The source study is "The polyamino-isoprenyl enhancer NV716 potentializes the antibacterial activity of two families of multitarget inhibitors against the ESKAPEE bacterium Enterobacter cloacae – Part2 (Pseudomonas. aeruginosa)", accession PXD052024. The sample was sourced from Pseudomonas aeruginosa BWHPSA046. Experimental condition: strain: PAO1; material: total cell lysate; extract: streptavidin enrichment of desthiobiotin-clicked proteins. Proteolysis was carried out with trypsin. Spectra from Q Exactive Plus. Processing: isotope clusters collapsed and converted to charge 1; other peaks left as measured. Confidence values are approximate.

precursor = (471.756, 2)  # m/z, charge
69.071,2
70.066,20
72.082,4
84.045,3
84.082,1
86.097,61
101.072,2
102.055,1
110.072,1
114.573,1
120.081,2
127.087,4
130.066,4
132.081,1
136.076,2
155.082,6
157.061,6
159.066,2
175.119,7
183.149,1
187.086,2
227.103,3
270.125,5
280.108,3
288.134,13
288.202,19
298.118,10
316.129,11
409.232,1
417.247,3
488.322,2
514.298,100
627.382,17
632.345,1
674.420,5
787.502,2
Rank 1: EWIPEIR
Certainty: 99%
Modifications: none; Chemical formula: C44H67N11O12; Theoretical neutral mass: 941.4971 Da; Explained intensity: 82%; Bonds covered: 5 of 6; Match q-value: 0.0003; Order not shown by the fragments: E1-W2
Peak labels:
69.071,2 "unassigned"
70.066,20 "Imm-P"
72.082,4 "unassigned"
84.045,3 "Imm-E-H2O"
84.082,1 "unassigned"
86.097,61 "Imm-L/I"
101.072,2 "unassigned"
102.055,1 "a(1)"
110.072,1 "unassigned"
114.573,1 "unassigned"
120.081,2 "unassigned"
127.087,4 "unassigned"
130.066,4 "unassigned"
132.081,1 "unassigned"
136.076,2 "unassigned"
155.082,6 "unassigned"
157.061,6 "unassigned"
159.066,2 "unassigned"
175.119,7 "y(1)"
183.149,1 "unassigned"
187.086,2 "unassigned"
227.103,3 "internal PE"
270.125,5 "unassigned"
280.108,3 "unassigned"
288.134,13 "a(2)"
288.202,19 "y(2)"
298.118,10 "b(2)-H2O"
316.129,11 "b(2)"
409.232,1 "unassigned"
417.247,3 "y(3)"
488.322,2 "unassigned"
514.298,100 "y(4)"
627.382,17 "y(5)"
632.345,1 "unassigned"
674.420,5 "unassigned"
787.502,2 "unassigned"